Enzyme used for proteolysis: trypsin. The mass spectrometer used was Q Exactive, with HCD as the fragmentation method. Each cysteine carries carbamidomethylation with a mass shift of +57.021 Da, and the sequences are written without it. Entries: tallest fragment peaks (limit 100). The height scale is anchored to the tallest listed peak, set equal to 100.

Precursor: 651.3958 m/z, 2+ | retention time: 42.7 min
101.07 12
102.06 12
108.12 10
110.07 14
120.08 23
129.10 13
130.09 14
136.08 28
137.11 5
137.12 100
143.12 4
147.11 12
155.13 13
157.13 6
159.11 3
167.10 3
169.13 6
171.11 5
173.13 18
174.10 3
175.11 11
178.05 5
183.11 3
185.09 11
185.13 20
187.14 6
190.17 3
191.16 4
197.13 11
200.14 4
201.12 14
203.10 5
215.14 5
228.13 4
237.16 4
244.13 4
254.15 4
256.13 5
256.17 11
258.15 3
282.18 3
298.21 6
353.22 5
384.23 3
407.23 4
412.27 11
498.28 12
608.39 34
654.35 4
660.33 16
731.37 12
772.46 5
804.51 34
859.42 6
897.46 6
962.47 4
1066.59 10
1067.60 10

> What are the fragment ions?
y1 +K(+8) = 155.13 | y2 +T = 256.17 | y4 +GV = 412.27 | y6 +PV = 608.39 | y8 +PV = 804.51 | y10 +FD = 1066.59 | b4 = 498.28 | y1-H2O = 137.12 | int. PVG = 254.15 | int. GVT = 258.15 | int. VPVG = 353.22 | imm F = 120.08 | y10+i = 1067.60

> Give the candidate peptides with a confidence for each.
- K(+8)VFDPVPVGVTK(+8) [99%]

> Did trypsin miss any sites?
Missed sites: 0.